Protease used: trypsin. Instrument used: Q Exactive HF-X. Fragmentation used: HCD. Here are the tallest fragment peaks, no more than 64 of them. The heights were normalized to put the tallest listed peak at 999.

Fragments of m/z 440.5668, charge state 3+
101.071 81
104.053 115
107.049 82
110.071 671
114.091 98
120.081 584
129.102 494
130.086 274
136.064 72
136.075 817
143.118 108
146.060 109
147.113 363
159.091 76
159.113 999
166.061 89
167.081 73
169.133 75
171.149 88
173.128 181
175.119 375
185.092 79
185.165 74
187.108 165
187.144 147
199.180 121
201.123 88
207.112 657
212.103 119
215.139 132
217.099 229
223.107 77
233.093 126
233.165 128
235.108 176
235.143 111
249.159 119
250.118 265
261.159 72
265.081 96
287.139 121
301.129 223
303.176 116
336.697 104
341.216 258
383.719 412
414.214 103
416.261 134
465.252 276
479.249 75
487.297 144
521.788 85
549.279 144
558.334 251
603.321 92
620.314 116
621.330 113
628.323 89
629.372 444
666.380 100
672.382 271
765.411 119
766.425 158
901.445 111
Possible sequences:
1. NYLYHAAALQR [near certain]
PTMs: none; Theoretical neutral mass: 1318.6782 Da; Share of listed intensity explained: 34%; Bond coverage: 10 of 10; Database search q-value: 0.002; Termini: one end was not made by the enzyme; Residues whose order the peaks leave open: none
Ions assigned:
136.08,imm. Y
110.07,imm. H
629.37,y6
383.72,y7²⁺
175.12,y1
465.25,y8²⁺
250.12,a2
558.33,y5
766.43,y7
487.30,y4
416.26,y3
303.18,y2
414.21,int LYH
603.32,y10²⁺
521.79,y9²⁺
101.07,imm. Q